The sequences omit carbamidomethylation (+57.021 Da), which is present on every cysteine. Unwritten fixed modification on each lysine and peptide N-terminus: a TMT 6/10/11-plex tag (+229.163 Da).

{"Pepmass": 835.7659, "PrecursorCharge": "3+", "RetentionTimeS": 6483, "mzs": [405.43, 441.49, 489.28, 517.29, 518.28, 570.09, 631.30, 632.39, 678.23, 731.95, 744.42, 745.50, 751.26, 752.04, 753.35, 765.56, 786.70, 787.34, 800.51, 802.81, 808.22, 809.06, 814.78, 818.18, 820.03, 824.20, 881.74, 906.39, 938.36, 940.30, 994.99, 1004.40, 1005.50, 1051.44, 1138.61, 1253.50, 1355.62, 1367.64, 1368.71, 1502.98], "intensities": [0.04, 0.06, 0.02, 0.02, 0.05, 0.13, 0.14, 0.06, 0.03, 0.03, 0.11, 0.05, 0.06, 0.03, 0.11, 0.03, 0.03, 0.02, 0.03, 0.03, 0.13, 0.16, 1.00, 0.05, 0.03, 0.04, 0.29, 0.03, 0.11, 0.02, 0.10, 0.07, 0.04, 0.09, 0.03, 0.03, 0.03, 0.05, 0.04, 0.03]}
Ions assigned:
  518.28 y4
  631.30 y5 +I
  744.42 y6 +I
  441.49 y7^2 +H
  1138.61 y10 +SGI
  570.09 y10^2
  1253.50 y11 +D
  517.29 b3 +TGE
  808.22 b6 +M(ox)SG
  1004.40 b8 +PV
  1367.64 b11 +FTD
  938.36 b16^2
  753.35 b19^3 +ILR
  489.28 a3
  881.74 b15^2 or y7
  994.99 y18^2 or b17^2
  1051.44 y9 or b18^2
  632.39 y5 isotope
  745.50 y6 isotope
  1005.50 b8 isotope
  1368.71 b11 isotope
Top hit: TGEM(ox)SGPVFTDSGIHIILRTE - 0.99
Modifications: oxidation on M4 | Calculated mass: 2504.2784 Da | Mass error: -1.0 ppm | Cleavages seen: 10 of 20 | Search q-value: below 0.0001 | Protein: Peptidyl-prolyl cis-trans isomerase NIMA-interacting 1 (Pin1, Q9QUR7) | Position in protein: 145-165 | Protein's organism: Mus musculus | Precursor neutral mass: 2504.276 Da

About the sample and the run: Organism of origin: Mus musculus. Conditions of this sample: strain: C57BL/6J background; material: hippocampus; time: postnatal day 20; extract: total proteome (phospho-enrichment flow-through), high-pH reversed-phase fraction; tmt mix: 5 control and 5 Ndr1/2 double knockout hippocampi; fraction: high-pH fraction 4. Protease used: trypsin. MS instrument: Orbitrap Eclipse | fragmentation: CID. The fragment scans are low resolution (about ±0.5 m/z).